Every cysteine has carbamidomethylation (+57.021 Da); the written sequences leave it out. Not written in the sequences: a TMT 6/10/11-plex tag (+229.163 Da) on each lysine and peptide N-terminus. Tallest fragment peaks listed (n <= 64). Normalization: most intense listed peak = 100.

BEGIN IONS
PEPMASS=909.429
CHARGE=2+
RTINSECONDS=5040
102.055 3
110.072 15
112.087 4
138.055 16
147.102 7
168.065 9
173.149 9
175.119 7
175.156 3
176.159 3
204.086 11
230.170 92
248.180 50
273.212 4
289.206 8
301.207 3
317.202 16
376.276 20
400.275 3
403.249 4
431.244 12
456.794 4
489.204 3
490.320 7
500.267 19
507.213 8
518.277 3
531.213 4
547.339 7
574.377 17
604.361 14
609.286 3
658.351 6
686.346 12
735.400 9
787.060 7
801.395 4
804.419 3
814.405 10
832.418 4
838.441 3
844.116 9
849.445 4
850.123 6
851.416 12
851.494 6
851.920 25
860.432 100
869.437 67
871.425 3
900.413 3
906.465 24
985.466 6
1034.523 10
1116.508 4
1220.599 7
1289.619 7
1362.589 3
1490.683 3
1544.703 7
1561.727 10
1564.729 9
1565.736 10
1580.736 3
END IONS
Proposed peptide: SNS[+79.9663]WQGNMGGNK
Conf.: 99%
Alternative assignments: none close
PTMs: phosphorylation on S3
Formula: C67[13C]8H119N20[15N]2O26PS
Monoisotopic mass: 1816.8333 Da
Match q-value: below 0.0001
Protein match: Disintegrin and metalloproteinase domain-containing protein 22 (Adam22, Q9R1V6)
Protein positions: 830-841
Observed mass: 1816.843 Da
Residues whose order the peaks leave open: none
Peak assignments: y1 = 376.276; y2 = 490.320; y3 = 547.339; y4 = 604.361; y5 = 735.400; y6 = 849.445; y7 = 906.465; y8 = 1034.523; y9 = 1220.599; b1 = 317.202; b2 = 431.244; y6-NH3 = 832.418; y10-H3PO4 = 1289.619; b3-H3PO4 = 500.267; b4-H3PO4 = 686.346; b5-H3PO4 = 814.405; b6-H3PO4 = 871.425; b7-H3PO4 = 985.466; b8-H3PO4 = 1116.508; a1 = 289.206; a2 = 403.249; precursor-H3PO4 2+ = 860.432; precursor-H2O 2+ = 900.413; intact tag = 230.170

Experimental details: organism=Mus musculus. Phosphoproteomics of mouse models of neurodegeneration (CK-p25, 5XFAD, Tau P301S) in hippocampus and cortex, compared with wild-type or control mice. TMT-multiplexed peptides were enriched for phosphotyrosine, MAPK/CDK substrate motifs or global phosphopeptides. Conditions of this sample: method: TMT labelled, phosphopeptide enrichment, LC-MS/MS. Digestion enzyme: trypsin. Fragmentation was carried out by HCD.